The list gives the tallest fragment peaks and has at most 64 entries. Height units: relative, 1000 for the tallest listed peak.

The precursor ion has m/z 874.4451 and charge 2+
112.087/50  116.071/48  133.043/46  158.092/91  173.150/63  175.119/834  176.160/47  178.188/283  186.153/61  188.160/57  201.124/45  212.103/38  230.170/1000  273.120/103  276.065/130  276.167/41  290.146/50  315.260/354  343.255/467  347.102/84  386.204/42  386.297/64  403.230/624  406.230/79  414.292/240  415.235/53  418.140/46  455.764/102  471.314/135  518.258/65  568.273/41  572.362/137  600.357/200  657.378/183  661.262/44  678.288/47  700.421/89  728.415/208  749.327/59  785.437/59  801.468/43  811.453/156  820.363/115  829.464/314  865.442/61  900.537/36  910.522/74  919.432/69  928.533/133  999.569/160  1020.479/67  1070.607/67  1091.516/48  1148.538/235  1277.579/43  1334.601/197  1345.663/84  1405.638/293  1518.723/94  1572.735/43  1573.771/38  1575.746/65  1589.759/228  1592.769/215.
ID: [+229.1629]-LAGEGATVAAC[+57.0215]DLDR
Est. probability: 0.99
Modifications: a TMT 6/10/11-plex tag on the N-terminus and carbamidomethylation on C11
Calculated monoisotopic mass: 1746.8773 Da
Intensity explained: 83%
Cleavages seen: 14 of 14
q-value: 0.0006
Precursor neutral mass: 1746.876 Da
Peak assignments:
  112.087 imm R-17
  133.043 imm C(cam)
  158.092 y1-17
  175.119 y1
  201.124 int TV
  230.170 tag ion
  273.120 y2-17
  276.065 int C[+57.0215]D
  290.146 y2
  315.260 a1
  343.255 b1
  347.102 int AC[+57.0215]D
  386.204 y3-17
  386.297 a2
  403.230 y3
  414.292 b2
  418.140 int AAC[+57.0215]D
  471.314 b3
  518.258 y4
  572.362 a4
  600.357 b4
  657.378 b5
  661.262 y5-17
  678.288 y5
  700.421 a6
  728.415 b6
  749.327 y6
  801.468 a7
  811.453 b7-18
  820.363 y7
  829.464 b7
  865.442 parent-18^2
  900.537 a8
  910.522 b8-18
  919.432 y8
  928.533 b8
  999.569 b9
  1020.479 y9
  1070.607 b10
  1091.516 y10
  1148.538 y11
  1277.579 y12
  1334.601 y13
  1345.663 b12
  1405.638 y14
  1573.771 b14

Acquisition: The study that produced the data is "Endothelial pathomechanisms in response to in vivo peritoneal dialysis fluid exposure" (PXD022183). The biological source of the sample is Homo sapiens. Digestion protease: trypsin. MS2 spectra: HCD, acquired on Q Exactive.